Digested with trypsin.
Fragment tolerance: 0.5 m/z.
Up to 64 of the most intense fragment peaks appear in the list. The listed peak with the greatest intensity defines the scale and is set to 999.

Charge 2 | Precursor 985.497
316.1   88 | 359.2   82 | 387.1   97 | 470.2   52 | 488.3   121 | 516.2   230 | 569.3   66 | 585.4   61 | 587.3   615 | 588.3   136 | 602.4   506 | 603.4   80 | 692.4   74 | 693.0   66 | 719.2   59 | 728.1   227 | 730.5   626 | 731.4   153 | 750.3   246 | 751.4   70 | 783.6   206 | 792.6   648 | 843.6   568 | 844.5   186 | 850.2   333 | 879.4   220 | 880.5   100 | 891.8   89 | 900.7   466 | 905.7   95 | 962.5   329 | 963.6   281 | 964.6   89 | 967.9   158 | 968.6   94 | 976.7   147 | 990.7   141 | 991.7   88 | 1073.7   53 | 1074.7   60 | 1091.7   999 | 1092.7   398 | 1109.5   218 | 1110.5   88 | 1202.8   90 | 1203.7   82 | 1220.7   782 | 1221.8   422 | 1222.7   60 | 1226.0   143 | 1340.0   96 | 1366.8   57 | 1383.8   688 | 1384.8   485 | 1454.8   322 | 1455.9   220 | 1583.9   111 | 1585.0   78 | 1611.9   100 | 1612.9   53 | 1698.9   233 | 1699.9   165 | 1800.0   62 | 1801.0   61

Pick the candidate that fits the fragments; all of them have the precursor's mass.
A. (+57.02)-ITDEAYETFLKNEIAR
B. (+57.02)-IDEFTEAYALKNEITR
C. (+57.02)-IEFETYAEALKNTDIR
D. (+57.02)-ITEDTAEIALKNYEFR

A ((+57.02)-ITDEAYETFLKNEIAR). The number of matched b and y ions is 24 for A, 3 for B, 2 for C and 7 for D.

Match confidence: probable
Identified fragments:
359.2: a3 or y3
387.1: b3
470.2: y4-H2O
488.3: y4
516.2: b4
569.3: b5-H2O
585.4: y5-NH3
587.3: b5
588.3: b5 13C
602.4: y5
603.4: y5 13C
692.4: y11++
719.2: y12-H2O++
728.1: y12++
730.5: y6
731.4: y6 13C
750.3: b6
751.4: b6 13C
783.6: y13-H2O++
792.6: y13++
843.6: y7
844.5: y7 13C
850.2: y14++
879.4: b7
880.5: b7 13C
900.7: y15++
962.5: b8-H2O
976.7: p-H2O++
990.7: y8
991.7: y8 13C
1073.7: y9-H2O
1074.7: y9-NH3
1091.7: y9
1092.7: y9 13C
1109.5: b9-H2O
1110.5: b9-H2O 13C
1202.8: y10-H2O
1220.7: y10
1221.8: y10 13C
1366.8: y11-NH3
1383.8: y11
1384.8: y11 13C
1454.8: y12
1455.9: y12 13C
1583.9: y13
1585.0: y13 13C
1611.9: b13
1612.9: b13 13C
1698.9: y14
1699.9: y14 13C
1800.0: y15
1801.0: y15 13C